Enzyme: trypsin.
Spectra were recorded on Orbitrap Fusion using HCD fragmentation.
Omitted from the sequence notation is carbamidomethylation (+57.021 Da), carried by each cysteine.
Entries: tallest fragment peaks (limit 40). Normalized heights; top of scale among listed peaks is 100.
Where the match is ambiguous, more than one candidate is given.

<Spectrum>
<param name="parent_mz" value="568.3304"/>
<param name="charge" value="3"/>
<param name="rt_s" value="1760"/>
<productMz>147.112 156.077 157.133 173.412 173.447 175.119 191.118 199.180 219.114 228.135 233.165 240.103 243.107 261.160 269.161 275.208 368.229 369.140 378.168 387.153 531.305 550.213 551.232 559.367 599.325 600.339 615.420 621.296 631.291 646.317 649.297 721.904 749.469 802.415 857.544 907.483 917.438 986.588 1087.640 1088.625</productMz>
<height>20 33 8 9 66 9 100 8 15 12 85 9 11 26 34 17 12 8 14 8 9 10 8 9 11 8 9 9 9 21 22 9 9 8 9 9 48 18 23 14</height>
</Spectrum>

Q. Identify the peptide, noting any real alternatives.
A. FIINQTEEINLIKK
How sure: firm, 99%

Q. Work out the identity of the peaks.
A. y1 = 147.11, a2 = 233.17, b2 = 261.16, y2 = 275.21, b5-NH3 = 599.33, y5 = 615.42, y12++ = 721.90, y7 = 857.54, y8 = 986.59, y9 = 1087.64

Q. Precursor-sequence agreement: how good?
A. m/z calculated: 568.3295. Resulting error: +1.7 ppm.

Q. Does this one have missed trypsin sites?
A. After K13; 1 in total.